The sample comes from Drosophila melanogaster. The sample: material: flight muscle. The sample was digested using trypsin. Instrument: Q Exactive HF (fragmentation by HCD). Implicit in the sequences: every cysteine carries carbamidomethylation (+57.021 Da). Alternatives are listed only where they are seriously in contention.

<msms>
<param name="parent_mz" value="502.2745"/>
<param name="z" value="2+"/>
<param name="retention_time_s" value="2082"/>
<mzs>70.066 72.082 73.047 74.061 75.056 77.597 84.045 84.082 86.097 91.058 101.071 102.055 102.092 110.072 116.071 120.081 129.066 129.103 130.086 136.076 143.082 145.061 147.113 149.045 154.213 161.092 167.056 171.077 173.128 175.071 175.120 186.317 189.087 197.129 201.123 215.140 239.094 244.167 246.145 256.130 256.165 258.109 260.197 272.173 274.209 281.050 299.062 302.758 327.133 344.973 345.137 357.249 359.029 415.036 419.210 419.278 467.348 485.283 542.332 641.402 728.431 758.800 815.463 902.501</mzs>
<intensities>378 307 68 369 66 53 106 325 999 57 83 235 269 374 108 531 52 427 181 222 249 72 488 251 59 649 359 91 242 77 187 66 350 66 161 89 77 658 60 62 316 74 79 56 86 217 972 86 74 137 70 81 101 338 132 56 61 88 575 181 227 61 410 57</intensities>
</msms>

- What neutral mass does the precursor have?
  First m/z − 1.00728, then × 2: 1002.534 Da.

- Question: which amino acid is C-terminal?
  Lysine, i.e. K.

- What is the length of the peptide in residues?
  10 residues.

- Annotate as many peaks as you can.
  147.113 is y1 | 244.167 is y2 | 357.249 is y3 | 542.332 is y5 | 641.402 is y6 | 728.431 is y7 | 815.463 is y8 | 902.501 is y9 | 189.087 is b2 | 129.103 is y1-H2O | 130.086 is y1-NH3 | 171.077 is b2-H2O | 258.109 is b3-H2O | 345.137 is b4-H2O | 74.061 is a1 | 161.092 is a2 | 175.071 is internal SS | 70.066 is imm(P) | 72.082 is imm(V) | 84.045 is imm(Q-NH3) | 84.082 is imm(K-NH3) | 86.097 is imm(L/I) | 101.071 is imm(Q)

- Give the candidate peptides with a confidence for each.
  TSSSVGQLPK [0.99]

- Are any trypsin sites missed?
  Zero.

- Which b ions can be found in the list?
  b2.

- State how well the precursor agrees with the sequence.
  theoretical_mz=502.2746; error=-0.1 ppm.